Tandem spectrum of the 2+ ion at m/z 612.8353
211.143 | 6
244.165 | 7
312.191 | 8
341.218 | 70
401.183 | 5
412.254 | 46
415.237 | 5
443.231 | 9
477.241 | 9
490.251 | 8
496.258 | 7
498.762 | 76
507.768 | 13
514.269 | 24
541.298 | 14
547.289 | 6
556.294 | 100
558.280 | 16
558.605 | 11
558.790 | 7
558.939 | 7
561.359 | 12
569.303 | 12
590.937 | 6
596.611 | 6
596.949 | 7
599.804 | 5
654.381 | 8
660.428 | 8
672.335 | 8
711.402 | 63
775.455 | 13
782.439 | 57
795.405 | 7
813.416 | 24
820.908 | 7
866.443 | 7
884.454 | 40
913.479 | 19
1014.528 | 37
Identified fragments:
211.143	b2
244.165	y2
312.191	b3
341.218	y3
401.183	internal-PTMA
412.254	y4
415.237	a4
443.231	b4
496.258	b5-H2O
498.762	y10-H2O++
507.768	y10++
514.269	b5
541.298	y5
547.289	y11-H2O++
556.294	y11++
654.381	y6
711.402	y7
782.439	y8
795.405	b8-H2O
813.416	b8
866.443	b9-H2O
884.454	b9
913.479	y9
1014.528	y10
Leading candidate: LPTMAGLEAPPK
Certainty: very strong
Competing matches: none
Modified residues: none; Theoretical neutral mass: 1223.6584 Da; Intensity explained: 82%; Cleavages seen: 10 of 11; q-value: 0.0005; Observed mass: 1223.656 Da

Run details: Experimental condition: organism: acid mine drainage microbial community; material: biofilm; time: time point 0; setting: laboratory bioreactor, 40 °C, aerobic. Proteolysis: trypsin. Note that the data were acquired on LTQ Orbitrap Velos with CID fragmentation.